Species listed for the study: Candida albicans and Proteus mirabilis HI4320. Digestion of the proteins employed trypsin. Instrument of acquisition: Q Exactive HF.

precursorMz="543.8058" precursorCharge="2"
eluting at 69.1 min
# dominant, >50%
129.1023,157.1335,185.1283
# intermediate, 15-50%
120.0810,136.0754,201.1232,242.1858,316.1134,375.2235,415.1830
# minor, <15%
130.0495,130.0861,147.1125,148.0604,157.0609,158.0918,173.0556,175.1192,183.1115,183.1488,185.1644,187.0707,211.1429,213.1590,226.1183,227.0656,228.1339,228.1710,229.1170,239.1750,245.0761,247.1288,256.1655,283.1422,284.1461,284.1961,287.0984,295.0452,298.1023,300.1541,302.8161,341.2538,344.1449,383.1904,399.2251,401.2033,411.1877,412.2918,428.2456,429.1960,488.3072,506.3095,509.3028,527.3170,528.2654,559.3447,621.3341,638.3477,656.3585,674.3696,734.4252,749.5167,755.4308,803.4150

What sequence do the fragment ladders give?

For the precursor at m/z 543.8058 in charge state 2+, the neutral mass is 1085.597 Da.

y ions: C-terminus first, starting mass water plus a proton (19.018):
y1 148.0604: +129.0426 = E
y2 247.1288: +99.0684 = V
y3 375.2235: +128.0947 = K
y4 488.3072: +113.0837 = L/I
y5 559.3447: +71.0375 = A
y6 674.3696: +115.0249 = D
y7 803.4150: +129.0454 = E
Mass difference, last y ion to MH+: 283.19 = unidentified residues

The b ions, taken from the N-terminus, build up from a proton (1.007):
b2 185.1283: +184.1210 = possibly A + L/I
b3 284.1961: +99.0678 = V
b5 528.2654: +244.0693 = possibly D + E, or M(+15.99) + P

So far the sequence reads [184.1210 Da]VEDALKVE, with masses in place of the unread parts. Leu and Ile weigh the same, so both are written L.

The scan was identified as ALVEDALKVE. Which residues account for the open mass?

Gap 184.1210 -> AL (184.121)
The peptide's calculated mass is 1085.597 Da.

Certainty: high
Assignments:
ion	m/z
y1	148.0604
y2	247.1288
y3	375.2235
y4	488.3072
y5	559.3447
y6	674.3696
y7	803.4150
b2	185.1283
b3	284.1961
b5	528.2654
y1-H2O	130.0495
y2-H2O	229.1170
y6-H2O	656.3585
a2	157.1335
EDA-H2O internal	298.1023
DAL internal	300.1541
EDA internal	316.1134
LKV internal	341.2538
VED internal	344.1449
ALKV internal	412.2918
VEDA internal	415.1830
EDAL internal	429.1960